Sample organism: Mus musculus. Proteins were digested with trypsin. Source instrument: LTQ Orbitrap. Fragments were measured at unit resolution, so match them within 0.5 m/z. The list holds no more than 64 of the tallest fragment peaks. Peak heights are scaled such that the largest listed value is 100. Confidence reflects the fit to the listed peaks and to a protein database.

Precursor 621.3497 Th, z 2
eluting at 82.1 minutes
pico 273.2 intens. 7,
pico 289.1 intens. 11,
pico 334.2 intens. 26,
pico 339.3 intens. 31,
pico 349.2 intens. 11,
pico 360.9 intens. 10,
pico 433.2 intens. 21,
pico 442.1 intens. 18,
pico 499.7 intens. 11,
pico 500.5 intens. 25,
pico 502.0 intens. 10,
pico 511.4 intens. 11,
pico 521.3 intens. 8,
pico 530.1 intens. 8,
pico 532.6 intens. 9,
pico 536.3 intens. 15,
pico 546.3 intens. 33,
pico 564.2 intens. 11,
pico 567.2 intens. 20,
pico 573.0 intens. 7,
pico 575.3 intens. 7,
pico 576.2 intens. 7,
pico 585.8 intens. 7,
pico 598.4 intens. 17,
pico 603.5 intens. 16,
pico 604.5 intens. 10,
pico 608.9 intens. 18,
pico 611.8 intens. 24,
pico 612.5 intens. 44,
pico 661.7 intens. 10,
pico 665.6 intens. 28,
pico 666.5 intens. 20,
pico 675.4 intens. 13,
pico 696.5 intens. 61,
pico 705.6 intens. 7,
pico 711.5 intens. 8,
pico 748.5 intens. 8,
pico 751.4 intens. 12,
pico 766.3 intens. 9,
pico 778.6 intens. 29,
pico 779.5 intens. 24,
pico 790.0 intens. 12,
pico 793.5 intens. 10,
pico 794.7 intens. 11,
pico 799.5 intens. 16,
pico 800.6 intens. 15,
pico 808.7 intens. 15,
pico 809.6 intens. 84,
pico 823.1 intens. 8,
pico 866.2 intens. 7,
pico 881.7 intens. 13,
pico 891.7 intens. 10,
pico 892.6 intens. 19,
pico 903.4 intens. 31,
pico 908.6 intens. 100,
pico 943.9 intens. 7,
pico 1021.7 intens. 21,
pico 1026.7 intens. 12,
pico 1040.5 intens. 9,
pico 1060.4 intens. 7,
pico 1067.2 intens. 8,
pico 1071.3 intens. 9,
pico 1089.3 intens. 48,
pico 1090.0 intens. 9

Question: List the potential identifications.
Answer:
- GYIVIEDLWK(+6), 0.99

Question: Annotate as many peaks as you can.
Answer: 908.6 = y7 | 809.6 = y6 | 696.5 = y5 | 1089.3 = b9 | 612.5 = p-18(2+) | 546.3 = b5 | 903.4 = b8 | 339.3 = y2 | 334.2 = b3 | 1021.7 = y8 | 433.2 = b4 | 567.2 = y4 | 675.4 = b6 | 511.4 = y8(2+)